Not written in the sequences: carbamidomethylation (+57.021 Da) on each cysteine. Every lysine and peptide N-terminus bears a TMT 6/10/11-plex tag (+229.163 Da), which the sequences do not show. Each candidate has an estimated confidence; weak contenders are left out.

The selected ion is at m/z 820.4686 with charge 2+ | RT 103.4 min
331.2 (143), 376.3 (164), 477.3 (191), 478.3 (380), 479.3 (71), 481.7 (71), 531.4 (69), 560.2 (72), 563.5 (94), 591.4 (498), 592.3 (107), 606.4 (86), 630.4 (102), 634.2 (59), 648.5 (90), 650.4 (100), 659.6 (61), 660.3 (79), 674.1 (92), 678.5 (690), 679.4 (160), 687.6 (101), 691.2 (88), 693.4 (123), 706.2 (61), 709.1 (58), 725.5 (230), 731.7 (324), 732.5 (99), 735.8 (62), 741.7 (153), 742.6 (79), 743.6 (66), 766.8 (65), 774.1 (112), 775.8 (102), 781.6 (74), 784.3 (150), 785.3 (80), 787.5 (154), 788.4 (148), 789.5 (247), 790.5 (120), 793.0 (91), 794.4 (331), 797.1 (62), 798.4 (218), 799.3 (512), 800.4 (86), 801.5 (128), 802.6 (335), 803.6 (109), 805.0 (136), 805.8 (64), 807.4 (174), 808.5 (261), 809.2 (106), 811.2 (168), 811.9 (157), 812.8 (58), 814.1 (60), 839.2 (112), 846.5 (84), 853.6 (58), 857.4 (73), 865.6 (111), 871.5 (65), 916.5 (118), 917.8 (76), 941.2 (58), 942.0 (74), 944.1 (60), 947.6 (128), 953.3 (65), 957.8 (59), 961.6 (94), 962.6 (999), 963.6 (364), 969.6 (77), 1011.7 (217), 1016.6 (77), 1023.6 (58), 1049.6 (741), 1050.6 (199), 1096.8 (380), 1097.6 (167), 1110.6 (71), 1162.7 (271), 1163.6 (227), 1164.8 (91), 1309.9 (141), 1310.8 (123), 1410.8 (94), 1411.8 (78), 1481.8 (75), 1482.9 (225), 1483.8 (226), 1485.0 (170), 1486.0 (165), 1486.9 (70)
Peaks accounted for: [(331.2, "b1"), (376.3, "y1"), (477.3, "y2"), (478.3, "b2"), (479.3, "b2 13C"), (563.5, "a3"), (591.4, "b3"), (592.3, "b3 13C"), (606.4, "y3"), (650.4, "a4"), (660.3, "b4-H2O"), (678.5, "b4"), (679.4, "b4 13C"), (693.4, "y4"), (794.4, "y5"), (846.5, "b6"), (865.6, "y6"), (947.6, "b7"), (962.6, "y7"), (963.6, "y7 13C"), (1016.6, "b8-H2O"), (1049.6, "y8"), (1050.6, "y8 13C"), (1162.7, "y9"), (1309.9, "y10"), (1310.8, "y10 13C")]
Best match: TFLSPATSETK (99%)
Chemical formula: C68[13C]8H124N14[15N]2O23
Intensity explained: 41%
Cleavages seen: 10 of 10
Protein match: VWFA and cache domain-containing protein 1 (CACHD1, Q5VU97)
Organism: Homo sapiens

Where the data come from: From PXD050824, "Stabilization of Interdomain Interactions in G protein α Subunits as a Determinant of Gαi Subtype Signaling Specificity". Species sampled: Homo sapiens. enzyme=trypsin. The fragmentation method was CID, and the measurements were made on Orbitrap Fusion. Fragment tolerance: 0.5 m/z.